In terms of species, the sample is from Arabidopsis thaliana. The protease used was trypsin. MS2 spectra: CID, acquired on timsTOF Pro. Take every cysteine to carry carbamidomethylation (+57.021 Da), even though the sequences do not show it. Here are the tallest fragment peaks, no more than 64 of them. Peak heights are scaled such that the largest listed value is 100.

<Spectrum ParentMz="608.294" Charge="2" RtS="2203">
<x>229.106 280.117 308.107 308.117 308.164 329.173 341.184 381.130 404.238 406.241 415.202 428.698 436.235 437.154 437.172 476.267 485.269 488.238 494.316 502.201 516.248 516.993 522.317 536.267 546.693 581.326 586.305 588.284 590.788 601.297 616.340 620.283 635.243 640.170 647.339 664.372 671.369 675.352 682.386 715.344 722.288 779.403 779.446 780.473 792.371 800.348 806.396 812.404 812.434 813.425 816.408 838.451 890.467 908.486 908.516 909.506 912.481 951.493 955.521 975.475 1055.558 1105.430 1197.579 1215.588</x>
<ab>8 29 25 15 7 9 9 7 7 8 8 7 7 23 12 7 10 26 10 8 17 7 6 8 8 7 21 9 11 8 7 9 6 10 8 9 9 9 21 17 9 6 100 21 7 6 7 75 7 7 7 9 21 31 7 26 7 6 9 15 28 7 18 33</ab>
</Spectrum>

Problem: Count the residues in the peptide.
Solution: Its length is 10 residues.

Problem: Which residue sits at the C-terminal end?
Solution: K, lysine.

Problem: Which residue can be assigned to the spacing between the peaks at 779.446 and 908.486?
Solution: Difference 129.040, in line with glutamate (E) (residue mass 129.043).

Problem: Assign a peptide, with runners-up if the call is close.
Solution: CFEPTSFTVK
Probability: 99%

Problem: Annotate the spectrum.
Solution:
280.117  a2
308.107  b2
437.154  b3
581.326  y5
635.243  b5
664.372  y6-H2O
682.386  y6
722.288  b6
779.446  y7
890.467  y8-H2O
908.486  y8
1055.558  y9
1215.588  precursor

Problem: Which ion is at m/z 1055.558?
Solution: m/z 1055.558 is due to y9, that is, the last 9 residues (FEPTSFTVK), charge 1+.

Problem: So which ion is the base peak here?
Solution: It is y7 at m/z 779.446: the last 7 residues (PTSFTVK), charge 1+.